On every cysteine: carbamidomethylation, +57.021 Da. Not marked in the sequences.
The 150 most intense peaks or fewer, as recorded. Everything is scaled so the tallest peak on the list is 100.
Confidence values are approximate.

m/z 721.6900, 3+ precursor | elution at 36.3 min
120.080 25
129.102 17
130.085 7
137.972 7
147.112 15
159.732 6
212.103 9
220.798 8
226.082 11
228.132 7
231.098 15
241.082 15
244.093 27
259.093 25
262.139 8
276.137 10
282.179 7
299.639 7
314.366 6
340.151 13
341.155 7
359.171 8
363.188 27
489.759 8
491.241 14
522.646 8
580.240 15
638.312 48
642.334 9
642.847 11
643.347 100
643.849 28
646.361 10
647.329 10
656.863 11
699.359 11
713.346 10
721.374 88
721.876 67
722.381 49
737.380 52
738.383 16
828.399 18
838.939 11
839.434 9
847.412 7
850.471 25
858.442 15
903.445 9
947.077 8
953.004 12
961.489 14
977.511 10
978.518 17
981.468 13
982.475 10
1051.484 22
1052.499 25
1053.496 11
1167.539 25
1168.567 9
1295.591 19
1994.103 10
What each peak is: [(147.112, "y1"), (262.139, "y2"), (363.188, "y3"), (491.241, "y4"), (638.312, "y5"), (737.380, "y6"), (850.471, "y7"), (978.518, "y8"), (489.759, "y8++"), (647.329, "y11++"), (838.939, "y14++"), (903.445, "y15++"), (953.004, "y16++"), (259.093, "b2"), (129.102, "y1-H2O"), (130.085, "y1-NH3"), (961.489, "y8-NH3"), (241.082, "b2-H2O"), (340.151, "b3-H2O"), (981.468, "b8-H2O"), (1052.499, "b9-H2O"), (1167.539, "b10-H2O"), (1295.591, "b11-H2O"), (828.399, "b14-NH3++"), (231.098, "a2"), (226.082, "int(NE-H2O)"), (244.093, "int(NE)"), (120.080, "immonium F"), (738.383, "y6 M+1"), (839.434, "y14++ M+1"), (982.475, "b8-H2O M+1"), (1053.496, "b9-H2O M+1")]
Proposed sequence: EEVELRNEADQLVFQTDK
Estimated confidence: 99%
Mods: none | Cleavages seen: 12 of 17 | Residues the ladder does not order: L5-N7, E8-D10

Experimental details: Digest: trypsin. Mass spectrometer Q Exactive HF, fragmentation HCD.